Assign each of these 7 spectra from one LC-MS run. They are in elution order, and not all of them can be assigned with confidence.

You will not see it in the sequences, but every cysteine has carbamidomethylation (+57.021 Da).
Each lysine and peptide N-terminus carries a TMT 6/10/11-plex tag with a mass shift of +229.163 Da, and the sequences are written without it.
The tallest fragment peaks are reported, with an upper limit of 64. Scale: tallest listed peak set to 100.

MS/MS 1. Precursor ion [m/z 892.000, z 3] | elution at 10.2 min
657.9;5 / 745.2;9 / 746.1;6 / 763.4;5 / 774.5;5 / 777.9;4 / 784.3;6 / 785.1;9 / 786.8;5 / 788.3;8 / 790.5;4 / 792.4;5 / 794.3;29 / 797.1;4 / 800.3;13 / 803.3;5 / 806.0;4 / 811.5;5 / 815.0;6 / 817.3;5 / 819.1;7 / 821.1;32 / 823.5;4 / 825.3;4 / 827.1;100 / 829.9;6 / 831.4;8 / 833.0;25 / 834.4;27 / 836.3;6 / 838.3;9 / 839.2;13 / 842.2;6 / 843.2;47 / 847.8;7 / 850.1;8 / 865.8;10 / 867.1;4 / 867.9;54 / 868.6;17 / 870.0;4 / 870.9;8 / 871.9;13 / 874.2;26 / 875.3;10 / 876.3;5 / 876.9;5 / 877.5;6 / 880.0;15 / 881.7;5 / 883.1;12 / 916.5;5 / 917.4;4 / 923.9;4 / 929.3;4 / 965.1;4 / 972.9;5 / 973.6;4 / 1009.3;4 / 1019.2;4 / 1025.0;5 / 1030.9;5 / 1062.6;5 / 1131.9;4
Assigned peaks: none made
Match: none found

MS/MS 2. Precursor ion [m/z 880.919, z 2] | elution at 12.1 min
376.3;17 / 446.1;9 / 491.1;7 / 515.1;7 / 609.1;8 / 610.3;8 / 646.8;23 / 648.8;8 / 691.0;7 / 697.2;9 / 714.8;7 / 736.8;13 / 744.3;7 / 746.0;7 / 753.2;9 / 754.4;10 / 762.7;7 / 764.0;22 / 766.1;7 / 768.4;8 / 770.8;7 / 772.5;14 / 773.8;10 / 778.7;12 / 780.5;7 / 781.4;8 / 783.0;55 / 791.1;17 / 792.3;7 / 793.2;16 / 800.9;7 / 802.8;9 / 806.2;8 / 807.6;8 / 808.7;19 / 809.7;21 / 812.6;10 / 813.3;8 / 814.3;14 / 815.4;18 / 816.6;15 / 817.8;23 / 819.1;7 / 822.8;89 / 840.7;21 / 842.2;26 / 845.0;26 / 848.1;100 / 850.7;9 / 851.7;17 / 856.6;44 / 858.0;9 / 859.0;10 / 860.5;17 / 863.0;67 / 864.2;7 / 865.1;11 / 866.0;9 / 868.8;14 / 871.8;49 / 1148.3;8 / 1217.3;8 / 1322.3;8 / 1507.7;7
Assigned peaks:
| m/z | ion |
|---|---|
| 376.3 | y1 |
| 610.3 | y3 |
| 697.2 | y4 |
| 446.1 | b2 |
| 813.3 | b5 |
| 515.1 | b3-H3PO4 |
| 871.8 | p-H2O(2+) |
Match: SES(+79.97)AENHSYAK, probability 70%; or S(+79.97)ESAENHSYAK, probability 5%

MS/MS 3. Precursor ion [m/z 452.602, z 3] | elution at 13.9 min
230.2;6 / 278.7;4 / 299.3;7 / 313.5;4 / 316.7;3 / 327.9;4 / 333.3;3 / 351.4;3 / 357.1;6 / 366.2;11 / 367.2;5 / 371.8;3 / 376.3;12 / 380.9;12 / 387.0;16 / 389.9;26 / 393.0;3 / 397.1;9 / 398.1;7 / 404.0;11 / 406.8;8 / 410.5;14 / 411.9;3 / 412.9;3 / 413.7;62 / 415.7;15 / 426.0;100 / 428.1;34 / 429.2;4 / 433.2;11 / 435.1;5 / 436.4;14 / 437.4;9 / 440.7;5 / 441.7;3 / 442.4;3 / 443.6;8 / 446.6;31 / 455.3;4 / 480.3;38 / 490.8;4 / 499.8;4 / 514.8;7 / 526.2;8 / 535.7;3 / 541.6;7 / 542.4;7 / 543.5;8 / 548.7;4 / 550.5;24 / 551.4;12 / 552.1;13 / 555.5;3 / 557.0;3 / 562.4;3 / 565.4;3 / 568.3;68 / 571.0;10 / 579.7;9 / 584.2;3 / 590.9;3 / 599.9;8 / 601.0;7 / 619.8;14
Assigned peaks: none made
Match: none found

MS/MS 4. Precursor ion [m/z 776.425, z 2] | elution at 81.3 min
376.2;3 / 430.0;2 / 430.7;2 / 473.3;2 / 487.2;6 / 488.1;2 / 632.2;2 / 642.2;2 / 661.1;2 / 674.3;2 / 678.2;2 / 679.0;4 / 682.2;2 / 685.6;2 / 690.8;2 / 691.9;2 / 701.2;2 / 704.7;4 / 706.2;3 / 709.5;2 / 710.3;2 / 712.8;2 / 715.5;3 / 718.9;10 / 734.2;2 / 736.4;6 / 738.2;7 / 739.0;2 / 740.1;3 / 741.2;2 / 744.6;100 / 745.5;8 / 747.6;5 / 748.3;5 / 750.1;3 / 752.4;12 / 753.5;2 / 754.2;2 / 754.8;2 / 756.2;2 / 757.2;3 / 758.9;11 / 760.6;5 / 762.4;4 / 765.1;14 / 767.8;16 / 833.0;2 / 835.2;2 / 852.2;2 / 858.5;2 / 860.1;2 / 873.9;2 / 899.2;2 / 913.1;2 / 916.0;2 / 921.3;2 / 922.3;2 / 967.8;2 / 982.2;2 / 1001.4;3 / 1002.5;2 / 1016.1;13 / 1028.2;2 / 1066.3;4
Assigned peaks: none made
Match: unidentified

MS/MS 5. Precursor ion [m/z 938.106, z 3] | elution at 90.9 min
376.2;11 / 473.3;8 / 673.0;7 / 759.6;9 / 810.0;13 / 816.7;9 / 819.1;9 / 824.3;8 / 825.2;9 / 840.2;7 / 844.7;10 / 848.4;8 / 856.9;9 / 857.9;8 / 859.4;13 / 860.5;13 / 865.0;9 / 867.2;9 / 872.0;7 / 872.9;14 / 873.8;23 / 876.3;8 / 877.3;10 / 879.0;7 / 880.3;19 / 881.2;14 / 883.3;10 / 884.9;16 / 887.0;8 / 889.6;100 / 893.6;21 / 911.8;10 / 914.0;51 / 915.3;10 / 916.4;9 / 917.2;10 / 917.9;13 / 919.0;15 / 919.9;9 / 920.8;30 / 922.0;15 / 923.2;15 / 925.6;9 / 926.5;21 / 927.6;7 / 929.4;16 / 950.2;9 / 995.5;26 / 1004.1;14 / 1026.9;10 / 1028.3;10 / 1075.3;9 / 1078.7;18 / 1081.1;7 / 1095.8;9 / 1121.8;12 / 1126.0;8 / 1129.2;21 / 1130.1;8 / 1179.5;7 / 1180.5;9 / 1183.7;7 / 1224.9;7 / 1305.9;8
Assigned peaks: none made
Match: no peptide assigned

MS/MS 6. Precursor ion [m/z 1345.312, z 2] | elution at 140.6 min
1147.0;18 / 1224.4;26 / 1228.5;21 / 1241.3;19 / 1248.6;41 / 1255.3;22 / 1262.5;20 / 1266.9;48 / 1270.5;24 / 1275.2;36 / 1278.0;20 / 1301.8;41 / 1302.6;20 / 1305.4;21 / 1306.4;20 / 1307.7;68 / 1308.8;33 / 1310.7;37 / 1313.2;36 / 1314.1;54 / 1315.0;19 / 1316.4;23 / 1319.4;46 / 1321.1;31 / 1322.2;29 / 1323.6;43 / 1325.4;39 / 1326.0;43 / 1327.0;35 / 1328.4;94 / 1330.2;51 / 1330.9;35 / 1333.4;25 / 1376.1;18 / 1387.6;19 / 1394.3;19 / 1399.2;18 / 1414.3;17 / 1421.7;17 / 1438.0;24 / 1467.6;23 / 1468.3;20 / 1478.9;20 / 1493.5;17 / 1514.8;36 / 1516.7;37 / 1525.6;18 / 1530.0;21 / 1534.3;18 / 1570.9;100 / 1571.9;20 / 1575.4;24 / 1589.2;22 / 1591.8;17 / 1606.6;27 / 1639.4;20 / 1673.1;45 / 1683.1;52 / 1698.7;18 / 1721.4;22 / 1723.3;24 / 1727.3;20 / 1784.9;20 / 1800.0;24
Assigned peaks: none made
Match: no confident match

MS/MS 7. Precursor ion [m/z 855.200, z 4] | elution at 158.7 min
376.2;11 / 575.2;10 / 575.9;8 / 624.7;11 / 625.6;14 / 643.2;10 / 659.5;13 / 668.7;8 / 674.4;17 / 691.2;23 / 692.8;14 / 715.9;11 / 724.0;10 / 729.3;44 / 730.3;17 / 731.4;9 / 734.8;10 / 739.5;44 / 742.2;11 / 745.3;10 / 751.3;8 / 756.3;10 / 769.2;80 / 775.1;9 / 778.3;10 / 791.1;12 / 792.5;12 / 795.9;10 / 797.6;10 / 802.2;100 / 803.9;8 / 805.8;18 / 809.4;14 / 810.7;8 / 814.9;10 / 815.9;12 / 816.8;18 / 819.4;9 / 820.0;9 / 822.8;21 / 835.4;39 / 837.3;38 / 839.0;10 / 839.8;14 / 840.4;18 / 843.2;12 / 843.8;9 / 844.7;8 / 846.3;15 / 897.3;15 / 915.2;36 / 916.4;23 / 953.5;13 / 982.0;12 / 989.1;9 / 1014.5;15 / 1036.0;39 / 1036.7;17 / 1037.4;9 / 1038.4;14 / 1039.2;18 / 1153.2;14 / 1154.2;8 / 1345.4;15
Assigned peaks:
| m/z | ion |
|---|---|
| 575.2 | y5 |
| 729.3 | y7 |
| 915.2 | y9 |
| 1014.5 | y10 |
| 1037.4 | b7 |
| 803.9 | b12(2+) |
| 953.5 | b15(2+) |
| 989.1 | b16(2+) |
| 1038.4 | b17(2+) |
| 1153.2 | b20(2+) |
| 1345.4 | b24(2+) |
| 730.3 | y7+i |
| 916.4 | y9+i |
Match: ILTVEDHYYEGGIGEAVSAAVVGEPGVTVTR, probability 90%
Bonds covered: 10 of 30

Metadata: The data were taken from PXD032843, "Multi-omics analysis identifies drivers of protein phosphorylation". The sample material stems from Mus musculus. The study asks which genetic factors drive protein phosphorylation across genetically diverse mice. Heart, kidney and liver from one male and one female mouse of each of 58 Collaborative Cross strains were profiled for proteins, phosphopeptides and transcripts. Phosphorylation QTL were mapped and mediation analysis identified kinases and other regulators. Each run is a TMT multiplex of many mice. Recorded for this sample: strain: Collaborative Cross strains (mixed in multiplex); material: liver; treatment: fasted 6 hours; extract: Fe-NTA phosphopeptide enrichment; multiplexed samples: male and female mice of 58 Collaborative Cross strains plus pooled reference. Protease for the digest: trypsin. Method used for fragmentation: CID. Fragment masses are of low resolution, good to about 0.5 m/z.